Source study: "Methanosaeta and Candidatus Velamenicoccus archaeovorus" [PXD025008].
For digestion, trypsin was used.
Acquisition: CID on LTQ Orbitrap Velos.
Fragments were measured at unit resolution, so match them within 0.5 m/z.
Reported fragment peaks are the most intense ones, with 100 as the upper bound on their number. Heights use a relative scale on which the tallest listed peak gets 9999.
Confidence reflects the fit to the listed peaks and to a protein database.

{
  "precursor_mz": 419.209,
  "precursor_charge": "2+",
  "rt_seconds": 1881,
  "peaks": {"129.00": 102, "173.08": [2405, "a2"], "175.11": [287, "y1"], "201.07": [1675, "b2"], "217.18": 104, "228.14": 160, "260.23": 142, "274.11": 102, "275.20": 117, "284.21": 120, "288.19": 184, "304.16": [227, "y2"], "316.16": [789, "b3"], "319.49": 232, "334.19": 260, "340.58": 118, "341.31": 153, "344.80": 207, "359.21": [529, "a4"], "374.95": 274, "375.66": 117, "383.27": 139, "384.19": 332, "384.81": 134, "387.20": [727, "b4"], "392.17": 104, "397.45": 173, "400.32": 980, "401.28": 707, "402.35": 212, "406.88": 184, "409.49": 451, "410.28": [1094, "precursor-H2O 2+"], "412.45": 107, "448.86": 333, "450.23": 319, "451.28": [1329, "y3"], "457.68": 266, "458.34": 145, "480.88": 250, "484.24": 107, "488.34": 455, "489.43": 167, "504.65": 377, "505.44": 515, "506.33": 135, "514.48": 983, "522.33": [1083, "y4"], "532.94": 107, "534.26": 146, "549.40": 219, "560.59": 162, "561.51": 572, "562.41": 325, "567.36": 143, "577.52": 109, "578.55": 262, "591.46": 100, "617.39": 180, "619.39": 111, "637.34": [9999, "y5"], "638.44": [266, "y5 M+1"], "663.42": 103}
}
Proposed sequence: SLDAFER
Probability correct: 99%
Intensity explained: 62%
Backbone bonds with an ion: 5 of 6
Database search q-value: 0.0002
Precursor neutral mass: 836.403 Da